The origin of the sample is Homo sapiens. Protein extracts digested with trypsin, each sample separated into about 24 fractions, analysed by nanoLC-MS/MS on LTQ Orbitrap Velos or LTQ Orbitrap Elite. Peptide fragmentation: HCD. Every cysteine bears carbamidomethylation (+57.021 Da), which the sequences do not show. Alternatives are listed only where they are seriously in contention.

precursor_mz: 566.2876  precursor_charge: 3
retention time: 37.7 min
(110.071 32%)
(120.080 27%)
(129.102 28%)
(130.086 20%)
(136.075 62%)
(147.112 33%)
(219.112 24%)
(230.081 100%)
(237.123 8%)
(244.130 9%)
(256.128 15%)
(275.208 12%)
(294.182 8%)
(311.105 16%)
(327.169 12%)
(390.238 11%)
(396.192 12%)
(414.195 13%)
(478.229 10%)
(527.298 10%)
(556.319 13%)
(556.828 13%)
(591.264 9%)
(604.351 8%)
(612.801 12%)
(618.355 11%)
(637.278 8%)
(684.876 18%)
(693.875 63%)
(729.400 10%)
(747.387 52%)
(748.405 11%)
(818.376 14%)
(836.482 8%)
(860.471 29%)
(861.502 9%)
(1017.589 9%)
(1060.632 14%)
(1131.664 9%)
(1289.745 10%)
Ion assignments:
mz,ion
147.112,y1 +K
275.208,y2 +K
390.238,y3 +D
747.387,y6 +EDI
860.471,y7 +I
693.875,y13++
311.105,b2 +YM[Oxidation]
129.102,y1-H2O
130.086,y1-NH3
684.876,y13-H2O++
244.130,internal DK
256.128,internal PGT
327.169,internal PGTA
414.195,internal PGTAS
136.075,imm. Y
Suggested sequence: YM[Oxidation]PGTASLIEDIDKK
Reliability: firm, 99%
Elemental formula: C74H121N17O26S
Matched intensity: 50%
Source protein: U6 snRNA-associated Sm-like protein LSm1 (LSM1, O15116)
Taxon: Homo sapiens
Neutral mass: 1695.841 Da